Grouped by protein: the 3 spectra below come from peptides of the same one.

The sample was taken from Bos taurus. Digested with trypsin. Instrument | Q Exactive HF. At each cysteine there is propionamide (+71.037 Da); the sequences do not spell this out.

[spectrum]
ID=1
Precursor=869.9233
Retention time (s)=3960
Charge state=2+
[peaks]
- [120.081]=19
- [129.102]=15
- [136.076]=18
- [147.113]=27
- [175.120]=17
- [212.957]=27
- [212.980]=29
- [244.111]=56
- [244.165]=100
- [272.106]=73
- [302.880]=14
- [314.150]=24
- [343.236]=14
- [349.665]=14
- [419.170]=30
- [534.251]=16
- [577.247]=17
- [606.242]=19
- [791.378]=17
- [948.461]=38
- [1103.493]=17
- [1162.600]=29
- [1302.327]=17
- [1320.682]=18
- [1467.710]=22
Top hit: PCFSALTPDETYVPK
P(correct): 0.99
Marked peaks: 244.165 (y2); 272.106 (b2); 244.111 (a2); 948.461 (y8); 419.170 (b3); 1162.600 (y10); 147.113 (y1); 1467.710 (y13); 120.081 (Imm-F); 606.242 (int(PDETY)); 1320.682 (y12); 136.076 (Imm-Y); 577.247 (b5); 791.378 (b7); 129.102 (y1-18); 343.236 (y3)

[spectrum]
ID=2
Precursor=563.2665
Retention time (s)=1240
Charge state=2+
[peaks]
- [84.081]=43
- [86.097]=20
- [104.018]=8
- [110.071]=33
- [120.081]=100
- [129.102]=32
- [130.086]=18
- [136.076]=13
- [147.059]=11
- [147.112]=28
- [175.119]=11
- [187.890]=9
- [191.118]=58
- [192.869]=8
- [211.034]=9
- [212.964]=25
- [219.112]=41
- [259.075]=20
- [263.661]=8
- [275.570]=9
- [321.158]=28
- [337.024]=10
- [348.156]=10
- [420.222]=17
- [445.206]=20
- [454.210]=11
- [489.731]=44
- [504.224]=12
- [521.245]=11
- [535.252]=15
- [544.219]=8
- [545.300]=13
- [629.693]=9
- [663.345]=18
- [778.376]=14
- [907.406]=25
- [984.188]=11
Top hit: FAEDKDVCK
P(correct): 0.99
Marked peaks: 120.081 (Imm-F); 191.118 (a2); 489.731 (y8^2); 84.081 (Imm-K-17); 219.112 (b2); 129.102 (y1-18); 147.112 (y1); 321.158 (y2); 907.406 (y7); 445.206 (y7-18^2); 130.086 (y1-17); 663.345 (y5); 420.222 (y3); 535.252 (y4); 778.376 (y6); 454.210 (y7^2); 348.156 (b3)

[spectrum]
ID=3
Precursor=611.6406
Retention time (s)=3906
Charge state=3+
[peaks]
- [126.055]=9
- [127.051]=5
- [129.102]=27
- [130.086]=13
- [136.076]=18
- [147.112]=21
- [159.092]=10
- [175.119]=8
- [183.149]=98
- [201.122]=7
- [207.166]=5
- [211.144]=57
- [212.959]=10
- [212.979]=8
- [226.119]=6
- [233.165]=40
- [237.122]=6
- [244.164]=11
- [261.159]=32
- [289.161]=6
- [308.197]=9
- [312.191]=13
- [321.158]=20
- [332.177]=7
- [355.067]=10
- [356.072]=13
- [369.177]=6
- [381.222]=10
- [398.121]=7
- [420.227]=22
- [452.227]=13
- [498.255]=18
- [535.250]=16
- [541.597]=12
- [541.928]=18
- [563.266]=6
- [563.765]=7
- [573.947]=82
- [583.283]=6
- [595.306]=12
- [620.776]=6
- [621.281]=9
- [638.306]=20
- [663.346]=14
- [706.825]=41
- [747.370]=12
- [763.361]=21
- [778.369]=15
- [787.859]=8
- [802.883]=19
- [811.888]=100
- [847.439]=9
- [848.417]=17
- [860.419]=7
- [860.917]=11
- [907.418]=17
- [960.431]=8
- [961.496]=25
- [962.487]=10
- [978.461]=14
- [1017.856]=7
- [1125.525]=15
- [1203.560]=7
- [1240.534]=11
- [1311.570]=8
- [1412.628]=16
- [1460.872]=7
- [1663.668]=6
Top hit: LPPLTADFAEDKDVCK
P(correct): 0.99
Marked peaks: 811.888 (y14^2); 183.149 (a2); 573.947 (y15^3); 211.144 (b2); 706.825 (y12^2); 129.102 (y1-18); 420.227 (y3); 763.361 (y13^2); 147.112 (y1); 321.158 (y2); 802.883 (y14-18^2); 498.255 (int(PLTAD)); 541.928 (y14^3 M+1); 907.418 (y7); 1412.628 (y12); 535.250 (y4); 778.369 (y6); 1125.525 (y9); 978.461 (y8); 663.346 (y5); 130.086 (y1-17); 312.191 (int(PLT)); 541.597 (y14^3); 595.306 (int(PPLTAD)); 1240.534 (y10); 860.917 (y15^2 M+1); 308.197 (b3); 621.281 (y10^2 M+1); 960.431 (y8-18); 1311.570 (y11); 563.765 (y9^2 M+1); 860.419 (y15^2); 332.177 (y5^2); 620.776 (y10^2); 563.266 (y9^2)

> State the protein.
Albumin (ALB, P02769).

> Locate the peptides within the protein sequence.
LPPLTADFAEDKDVCK (325-340), FAEDKDVCK (332-340), PCFSALTPDETYVPK (509-523).

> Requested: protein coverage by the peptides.
The peptides include 31 of the 607 residues of the protein (5%).